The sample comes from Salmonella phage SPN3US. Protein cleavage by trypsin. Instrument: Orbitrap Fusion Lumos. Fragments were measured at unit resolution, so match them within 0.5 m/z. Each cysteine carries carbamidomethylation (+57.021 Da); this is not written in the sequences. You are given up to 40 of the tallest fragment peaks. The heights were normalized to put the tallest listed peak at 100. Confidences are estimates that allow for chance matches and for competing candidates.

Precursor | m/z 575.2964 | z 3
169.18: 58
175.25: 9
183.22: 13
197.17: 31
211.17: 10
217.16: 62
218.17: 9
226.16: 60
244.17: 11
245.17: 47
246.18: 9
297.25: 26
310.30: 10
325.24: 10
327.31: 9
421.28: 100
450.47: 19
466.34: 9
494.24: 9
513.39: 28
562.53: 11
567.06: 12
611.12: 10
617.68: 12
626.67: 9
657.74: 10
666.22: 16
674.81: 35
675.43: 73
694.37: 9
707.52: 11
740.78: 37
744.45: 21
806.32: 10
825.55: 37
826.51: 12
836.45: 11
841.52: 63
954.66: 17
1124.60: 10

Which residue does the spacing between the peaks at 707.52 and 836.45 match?
The step is 128.93; glutamate (E) has residue mass 129.04 and matches it.

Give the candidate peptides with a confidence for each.
IMMPQTWEGHPLRK (99%)

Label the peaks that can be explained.
217.16: a2 | 245.17: b2 | 450.47: y11 3+ | 494.24: y12 3+ | 513.39: y4 | 562.53: y9 2+ | 626.67: y10 2+ | 674.81: y11 2+ | 707.52: y6 | 740.78: y12 2+ | 806.32: y13 2+ | 836.45: y7

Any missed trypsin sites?
n = 1; after R13.

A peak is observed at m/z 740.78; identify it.
The signal at m/z 740.78 corresponds to y12 2+, namely the last 12 residues (MPQTWEGHPLRK), charge 2+.